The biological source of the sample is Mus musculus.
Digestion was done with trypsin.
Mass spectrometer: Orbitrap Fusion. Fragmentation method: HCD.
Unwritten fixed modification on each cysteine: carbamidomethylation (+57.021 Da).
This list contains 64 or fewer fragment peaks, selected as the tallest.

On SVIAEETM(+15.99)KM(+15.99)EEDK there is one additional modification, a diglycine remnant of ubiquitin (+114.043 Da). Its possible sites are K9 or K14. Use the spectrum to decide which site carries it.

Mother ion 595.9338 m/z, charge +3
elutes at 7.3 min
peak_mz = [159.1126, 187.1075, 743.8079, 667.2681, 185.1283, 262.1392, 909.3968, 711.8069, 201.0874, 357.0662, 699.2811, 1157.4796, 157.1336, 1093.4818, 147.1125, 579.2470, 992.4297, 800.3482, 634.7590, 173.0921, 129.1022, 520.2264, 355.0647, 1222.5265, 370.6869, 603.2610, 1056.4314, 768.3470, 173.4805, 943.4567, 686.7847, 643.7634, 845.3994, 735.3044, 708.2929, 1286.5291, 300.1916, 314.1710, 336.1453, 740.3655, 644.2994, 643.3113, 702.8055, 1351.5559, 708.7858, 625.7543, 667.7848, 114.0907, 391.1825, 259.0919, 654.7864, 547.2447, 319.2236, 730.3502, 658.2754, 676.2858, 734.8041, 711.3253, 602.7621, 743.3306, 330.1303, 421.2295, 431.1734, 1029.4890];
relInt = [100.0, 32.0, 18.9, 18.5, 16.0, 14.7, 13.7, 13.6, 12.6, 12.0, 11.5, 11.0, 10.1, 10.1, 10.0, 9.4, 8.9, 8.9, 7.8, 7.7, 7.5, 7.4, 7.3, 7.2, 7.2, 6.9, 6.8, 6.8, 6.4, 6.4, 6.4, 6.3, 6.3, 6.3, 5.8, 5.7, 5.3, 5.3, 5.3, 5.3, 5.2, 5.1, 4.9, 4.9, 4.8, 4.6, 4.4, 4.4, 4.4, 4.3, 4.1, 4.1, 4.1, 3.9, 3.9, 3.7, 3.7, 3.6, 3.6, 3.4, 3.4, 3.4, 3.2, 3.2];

The signal assigned to y1 at 147.1125, y2 at 262.1392 and y4 at 520.2264 is compatible with K9 and not with K14. Modification site K9, peptide SVIAEETM(+15.99)K(+114.04)M(+15.99)EEDK.

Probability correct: 0.99
Peaks accounted for: y1 at 147.1125, y2 at 262.1392, y3 at 391.1825, y4 at 520.2264, y6 at 909.3968, y7 at 1056.4314, y8 at 1157.4796, y8++ at 579.2470, y9 at 1286.5291, y9++ at 643.7634, y10++ at 708.2929, y11++ at 743.8079, y12++ at 800.3482, b2 at 187.1075, b3 at 300.1916, y1-H2O at 129.1022, y5-CH4SO at 603.2610, y6-CH4SO at 845.3994, y7-CH4SO at 992.4297, y8-CH4SO at 1093.4818, y8-CH4SO++ at 547.2447, y9-CH4SO at 1222.5265, y9-H2O++ at 634.7590, y10-CH4SO++ at 676.2858, y10-H2O++ at 699.2811, y11-CH4SO++ at 711.8069, y11-H2O++ at 734.8041, y12-CH4SO++ at 768.3470, a2 at 159.1126, int. IA-CO at 157.1336, int. AE-CO at 173.0921, int. IA at 185.1283, int. AE at 201.0874, int. EE at 259.0919, int. IAE at 314.1710, int. AEE at 330.1303, int. AEET at 431.1734, y11-H2O++ M+1 at 735.3044